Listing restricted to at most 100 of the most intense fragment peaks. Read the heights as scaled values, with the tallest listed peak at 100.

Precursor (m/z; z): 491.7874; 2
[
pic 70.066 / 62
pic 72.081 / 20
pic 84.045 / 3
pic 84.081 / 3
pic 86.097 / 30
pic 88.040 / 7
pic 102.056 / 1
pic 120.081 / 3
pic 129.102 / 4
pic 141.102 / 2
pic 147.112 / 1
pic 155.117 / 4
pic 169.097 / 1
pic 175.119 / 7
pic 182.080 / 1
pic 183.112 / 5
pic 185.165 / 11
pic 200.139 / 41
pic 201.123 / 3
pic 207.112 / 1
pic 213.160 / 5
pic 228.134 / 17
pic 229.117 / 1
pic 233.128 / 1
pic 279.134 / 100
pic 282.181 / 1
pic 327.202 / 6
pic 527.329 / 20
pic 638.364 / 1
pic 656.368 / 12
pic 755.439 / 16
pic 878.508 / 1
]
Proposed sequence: NLVEPAIAR - 0.99
Calculated mass: 981.5607 Da; Intensity explained: 66%; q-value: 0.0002; Species: Escherichia coli; Order not fixed by the main ion series: N1-L2, P5-A8
Identified fragments:
70.07  imm. P
72.08  imm. V
84.05  imm. E-H2O
86.10  imm. L/I
102.06  imm. E
141.10  int PA-CO
169.10  int PA
175.12  y1
185.17  int LV-CO
200.14  a2
201.12  int VE-CO
213.16  int LV
228.13  b2
229.12  int VE
282.18  int PAI
327.20  b3
527.33  y5
638.36  y6-H2O
656.37  y6
755.44  y7

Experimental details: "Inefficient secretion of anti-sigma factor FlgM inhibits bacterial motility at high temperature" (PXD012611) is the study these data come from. Sample species: Escherichia coli. The proteins underwent trypsin digestion. MS/MS acquired on Q Exactive.